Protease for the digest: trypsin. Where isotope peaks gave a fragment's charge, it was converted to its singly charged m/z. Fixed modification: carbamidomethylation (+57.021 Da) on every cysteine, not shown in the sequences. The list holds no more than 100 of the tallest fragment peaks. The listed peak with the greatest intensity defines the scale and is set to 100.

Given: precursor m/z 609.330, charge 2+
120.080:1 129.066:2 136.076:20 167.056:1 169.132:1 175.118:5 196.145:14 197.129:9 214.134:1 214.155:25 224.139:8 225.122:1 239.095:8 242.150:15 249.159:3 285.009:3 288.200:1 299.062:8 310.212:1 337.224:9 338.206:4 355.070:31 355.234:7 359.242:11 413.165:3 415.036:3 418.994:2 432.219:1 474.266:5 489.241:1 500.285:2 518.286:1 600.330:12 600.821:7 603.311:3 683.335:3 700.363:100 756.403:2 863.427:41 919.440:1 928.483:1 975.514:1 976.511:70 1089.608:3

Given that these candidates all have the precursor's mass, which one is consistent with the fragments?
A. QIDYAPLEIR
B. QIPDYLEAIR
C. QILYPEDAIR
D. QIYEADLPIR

C, that is, QILYPEDAIR. The b and y ion matches total 5 for A, 6 for B, 12 for C and 5 for D.

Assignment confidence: confident
Marked peaks: 175.118: y1 | 288.200: y2 | 359.242: y3 | 474.266: y4 | 603.311: y5 | 700.363: y6 | 863.427: y7 | 432.219: y7^2 | 976.511: y8 | 1089.608: y9 | 242.150: b2 | 355.234: b3 | 683.335: y6-NH3 | 224.139: b2-H2O | 225.122: b2-NH3 | 337.224: b3-H2O | 338.206: b3-NH3 | 500.285: b4-H2O | 214.155: a2 | 600.330: parent-H2O^2 | 600.821: parent-NH3^2 | 413.165: PEDA internal | 136.076: imm. Y